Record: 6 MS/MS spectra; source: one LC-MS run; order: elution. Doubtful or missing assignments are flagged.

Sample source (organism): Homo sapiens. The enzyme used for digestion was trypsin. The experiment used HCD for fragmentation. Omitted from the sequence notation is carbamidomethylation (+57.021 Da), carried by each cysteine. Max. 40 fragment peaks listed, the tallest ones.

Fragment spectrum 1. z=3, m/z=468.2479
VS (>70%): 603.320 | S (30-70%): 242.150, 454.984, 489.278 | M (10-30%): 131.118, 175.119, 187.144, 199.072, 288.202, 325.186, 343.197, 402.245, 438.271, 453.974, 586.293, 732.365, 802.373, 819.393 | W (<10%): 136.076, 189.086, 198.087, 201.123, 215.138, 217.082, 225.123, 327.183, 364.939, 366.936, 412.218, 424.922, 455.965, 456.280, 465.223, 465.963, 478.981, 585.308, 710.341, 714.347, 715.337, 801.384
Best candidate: LQTLQSENSNLR
Confidence in the match: almost certain, 99%
Elemental formula: C57H99N19O22; Mass error: +0.5 ppm; Share of listed intensity explained: 76%; Source protein: ARF GTPase-activating protein GIT2 (GIT2, Q14161); Order taken from the database: L1-Q2
Fragment ions:
175.119: y1
288.202: y2
402.245: y3
489.278: y4
603.320: y5
732.365: y6
819.393: y7
242.150: b2
343.197: b3
456.280: b4
585.308: y5-H2O
586.293: y5-NH3
714.347: y6-H2O
715.337: y6-NH3
801.384: y7-H2O
802.373: y7-NH3
465.223: y8-H2O(2+)
225.123: b2-NH3
325.186: b3-H2O
438.271: b4-H2O
187.144: int TL-CO
189.086: int SE-CO
199.072: int SE-H2O
215.138: int TL
217.082: int SE

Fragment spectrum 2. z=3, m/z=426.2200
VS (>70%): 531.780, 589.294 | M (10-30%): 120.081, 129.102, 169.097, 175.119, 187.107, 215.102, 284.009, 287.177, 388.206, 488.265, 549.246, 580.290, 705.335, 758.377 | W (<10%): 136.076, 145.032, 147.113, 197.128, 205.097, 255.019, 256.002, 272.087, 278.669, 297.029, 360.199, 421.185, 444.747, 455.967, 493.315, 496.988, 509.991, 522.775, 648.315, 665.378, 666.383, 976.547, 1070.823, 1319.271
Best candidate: VN[Deamidated]SSLSDELRR
Confidence in the match: almost certain, 99%
Elemental formula: C51H89N17O21; Mass error: -2.9 ppm; Share of listed intensity explained: 45%; Source protein: ARF GTPase-activating protein GIT1 (GIT1, Q9Y2X7); Order taken from the database: V1-N2, S6-D7, E8-R10
Fragment ions:
175.119: y1
287.177: y4(2+)
388.206: y6(2+)
444.747: y7(2+)
488.265: y8(2+)
531.780: y9(2+)
215.102: b2
758.377: y6-NH3
522.775: y9-H2O(2+)
580.290: y10-H2O(2+)
187.107: a2

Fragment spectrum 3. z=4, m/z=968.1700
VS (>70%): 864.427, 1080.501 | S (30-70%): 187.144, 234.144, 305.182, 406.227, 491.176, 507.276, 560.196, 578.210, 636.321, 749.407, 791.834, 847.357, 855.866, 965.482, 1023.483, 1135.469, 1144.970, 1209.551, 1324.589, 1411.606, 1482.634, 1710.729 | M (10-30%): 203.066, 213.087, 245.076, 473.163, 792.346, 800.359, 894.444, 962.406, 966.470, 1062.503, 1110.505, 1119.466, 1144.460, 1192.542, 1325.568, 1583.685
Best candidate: TINNQHSVESQDNDQPDYDSVASDEDTDLETTASK selected as M+1
Confidence in the match: highly likely, 90%
Elemental formula: C155H238N44O72; Share of listed intensity explained: 88%; Source protein: ARF GTPase-activating protein GIT2 (GIT2, Q14161); Order taken from the database: T1-V8, Q11-D14, P16-S20, S34-K35
Fragment ions:
234.144: y2
305.182: y3
406.227: y4
507.276: y5
636.321: y6
749.407: y7
864.427: y8
965.482: y9
1080.501: y10
1209.551: y11
1324.589: y12
1411.606: y13
1482.634: y14
894.444: b8
1023.483: b9
1110.505: b10
791.834: b14(2+)
1710.729: b15
855.866: b15(2+)
1144.460: b20(2+)
1062.503: y10-H2O
1192.542: y11-NH3
847.357: b15-NH3(2+)
1135.469: b20-H2O(2+)
187.144: a2
203.066: int DS
213.087: int PD
245.076: int DE
473.163: int QDND
491.176: int PDYD
578.210: int PDYDS
1144.970: b20(2+)+i

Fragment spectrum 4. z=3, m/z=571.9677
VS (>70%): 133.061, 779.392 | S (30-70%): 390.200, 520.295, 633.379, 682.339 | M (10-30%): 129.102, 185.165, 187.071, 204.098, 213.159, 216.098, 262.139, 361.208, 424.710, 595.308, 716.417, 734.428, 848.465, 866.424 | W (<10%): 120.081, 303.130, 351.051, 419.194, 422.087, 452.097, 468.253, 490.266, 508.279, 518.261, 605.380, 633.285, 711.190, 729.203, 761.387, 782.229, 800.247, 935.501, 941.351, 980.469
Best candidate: KMFLITNSPSSFVDK
Confidence in the match: almost certain, 99%
Elemental formula: C78H124N18O23S; Mass error: +0.3 ppm; Share of listed intensity explained: 67%; Source protein: 5'-nucleotidase domain-containing protein 3 (NT5DC3, Q86UY8); Order taken from the database: K1-L4, D14-K15
Fragment ions:
262.139: y2
361.208: y3
508.279: y4
595.308: y5
682.339: y6
779.392: y7
390.200: y7(2+)
866.424: y8
980.469: y9
520.295: b4
633.379: b5
734.428: b6
848.465: b7
935.501: b8
468.253: b8(2+)
129.102: y1-H2O
490.266: y4-H2O
761.387: y7-H2O
424.710: y8-H2O(2+)
716.417: b6-H2O
605.380: a5
216.098: int TN
303.130: int TNS
419.194: int PSSF
518.261: int PSSFV
633.285: int PSSFVD
120.081: immonium F

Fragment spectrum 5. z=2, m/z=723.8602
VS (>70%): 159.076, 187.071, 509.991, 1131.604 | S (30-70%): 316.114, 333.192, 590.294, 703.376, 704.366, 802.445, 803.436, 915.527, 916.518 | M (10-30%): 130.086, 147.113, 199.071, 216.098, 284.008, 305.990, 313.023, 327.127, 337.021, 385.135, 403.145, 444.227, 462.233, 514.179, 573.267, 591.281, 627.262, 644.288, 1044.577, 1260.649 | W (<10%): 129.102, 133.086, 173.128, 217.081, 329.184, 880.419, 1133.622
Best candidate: DAESQ[Deamidated]LVLQEWK
Confidence in the match: more likely than not, 80%
Competing matches: DAESQLVLQ[Deamidated]EWK - less likely, 15%
Source protein: 5'-nucleotidase domain-containing protein 3 (NT5DC3, Q86UY8)
Fragment ions for the leading candidate:
147.113: y1
333.192: y2
462.233: y3
590.294: y4
703.376: y5
802.445: y6
915.527: y7
1044.577: y8
1131.604: y9
1260.649: y10
187.071: b2
316.114: b3
403.145: b4
129.102: y1-H2O
130.086: y1-NH3
444.227: y3-H2O
573.267: y4-NH3
385.135: b4-H2O
514.179: b5-H2O
627.262: b6-H2O
159.076: a2
199.071: int ES-H2O
217.081: int ES

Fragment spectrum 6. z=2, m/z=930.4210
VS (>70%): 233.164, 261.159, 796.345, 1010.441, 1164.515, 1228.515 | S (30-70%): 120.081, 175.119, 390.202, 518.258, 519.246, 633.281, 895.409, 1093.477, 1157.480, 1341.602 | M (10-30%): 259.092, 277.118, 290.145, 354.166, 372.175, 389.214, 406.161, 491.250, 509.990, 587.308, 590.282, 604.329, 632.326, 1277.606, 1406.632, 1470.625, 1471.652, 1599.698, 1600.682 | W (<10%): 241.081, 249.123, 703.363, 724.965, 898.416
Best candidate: LFEELAM[Oxidation]DVYDEVDR
Confidence in the match: almost certain, 99%
Elemental formula: C81H122N18O30S; Mass error: -1.1 ppm; Share of listed intensity explained: 95%; Order taken from the database: L1-F2
Fragment ions:
175.119: y1
290.145: y2
389.214: y3
518.258: y4
633.281: y5
796.345: y6
895.409: y7
1010.441: y8
1157.480: y9
1228.515: y10
1341.602: y11
1470.625: y12
1599.698: y13
261.159: b2
390.202: b3
519.246: b4
632.326: b5
703.363: b6
1471.652: b12
1093.477: y9-CH4SO
1164.515: y10-CH4SO
1277.606: y11-CH4SO
1406.632: y12-CH4SO
233.164: a2
491.250: a4
604.329: a5
898.416: p-CH4SO(2+)
241.081: int EE-H2O
249.123: int FE-CO
259.092: int EE
277.118: int FE
354.166: int EEL-H2O
372.175: int EEL
406.161: int FEE
120.081: immonium F